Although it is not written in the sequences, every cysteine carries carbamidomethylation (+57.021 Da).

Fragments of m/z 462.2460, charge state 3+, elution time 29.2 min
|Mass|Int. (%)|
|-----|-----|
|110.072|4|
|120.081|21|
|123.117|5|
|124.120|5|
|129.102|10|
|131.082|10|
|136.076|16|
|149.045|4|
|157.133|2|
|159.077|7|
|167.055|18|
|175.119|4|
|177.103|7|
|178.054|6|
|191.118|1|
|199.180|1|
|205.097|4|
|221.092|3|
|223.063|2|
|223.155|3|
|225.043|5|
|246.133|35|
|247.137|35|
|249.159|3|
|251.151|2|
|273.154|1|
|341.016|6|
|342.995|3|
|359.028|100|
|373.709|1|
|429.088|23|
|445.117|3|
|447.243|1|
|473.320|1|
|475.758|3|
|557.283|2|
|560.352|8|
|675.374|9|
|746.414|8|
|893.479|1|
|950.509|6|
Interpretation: SAIYGFADSGKLR
Conf.: confident, 99%
Elemental formula: C62H97N17O19 | Monoisotopic mass: 1383.7147 Da | Share of listed intensity explained: 26% | Backbone bonds with an ion: 9 of 12 | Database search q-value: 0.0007 | From protein: Saccharopine dehydrogenase-like oxidoreductase (SCPDH, B5X147) | Location: 202-214 | Residues the ladder does not order: S1-A2, G10-L12
Peak annotations: 120.081 imm F | 136.076 imm Y | 131.082 a2 | 675.374 y6 | 560.352 y5 | 746.414 y7 | 159.077 b2 | 950.509 y9 | 175.119 y1 | 475.758 y9²⁺ | 557.283 y10²⁺ | 273.154 internal-SGK | 447.243 y8²⁺ | 473.320 y4 | 893.479 y8 | 373.709 y7²⁺

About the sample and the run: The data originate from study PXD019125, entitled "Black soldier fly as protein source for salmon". The origin of the sample is Salmo salar. The sample: material: skin mucus; time: 7 weeks of feeding. The digesting enzyme was trypsin. Instrument = Q Exactive; fragmentation = HCD.